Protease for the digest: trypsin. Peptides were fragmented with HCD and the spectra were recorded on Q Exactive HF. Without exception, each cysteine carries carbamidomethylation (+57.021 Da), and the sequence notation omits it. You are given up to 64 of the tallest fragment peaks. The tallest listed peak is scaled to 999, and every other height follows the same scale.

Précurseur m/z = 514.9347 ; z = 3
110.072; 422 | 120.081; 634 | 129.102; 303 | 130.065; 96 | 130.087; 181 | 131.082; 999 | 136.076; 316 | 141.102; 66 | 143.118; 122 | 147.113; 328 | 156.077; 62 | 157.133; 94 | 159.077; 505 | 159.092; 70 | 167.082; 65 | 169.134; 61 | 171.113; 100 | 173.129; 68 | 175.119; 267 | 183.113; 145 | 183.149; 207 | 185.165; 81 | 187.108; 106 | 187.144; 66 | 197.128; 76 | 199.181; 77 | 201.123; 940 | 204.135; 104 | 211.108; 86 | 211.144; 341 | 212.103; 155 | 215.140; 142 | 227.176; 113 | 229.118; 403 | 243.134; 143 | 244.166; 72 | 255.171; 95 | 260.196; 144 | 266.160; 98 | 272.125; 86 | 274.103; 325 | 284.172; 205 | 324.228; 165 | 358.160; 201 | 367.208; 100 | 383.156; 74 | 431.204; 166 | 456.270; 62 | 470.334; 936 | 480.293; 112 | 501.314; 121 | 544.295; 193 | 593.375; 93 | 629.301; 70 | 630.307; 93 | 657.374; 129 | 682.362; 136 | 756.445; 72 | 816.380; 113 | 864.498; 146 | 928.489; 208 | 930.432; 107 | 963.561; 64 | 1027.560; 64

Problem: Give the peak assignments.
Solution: 147.113: y1, 284.172: y2, 431.204: y3, 544.295: y4, 657.374: y5, 756.445: y6, 928.489: y8, 1027.560: y9, 159.077: b2, 274.103: b3, 129.102: y1-H2O, 130.087: y1-NH3, 266.160: y2-H2O, 367.208: y3-CH4SO, 480.293: y4-CH4SO, 593.375: y5-CH4SO, 864.498: y8-CH4SO, 963.561: y9-CH4SO, 131.082: a2, 272.125: int VGD, 358.160: int DIE, 110.072: Imm-H

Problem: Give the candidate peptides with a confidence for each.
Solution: SADIEVGDVIIM(+15.99)HK, 99%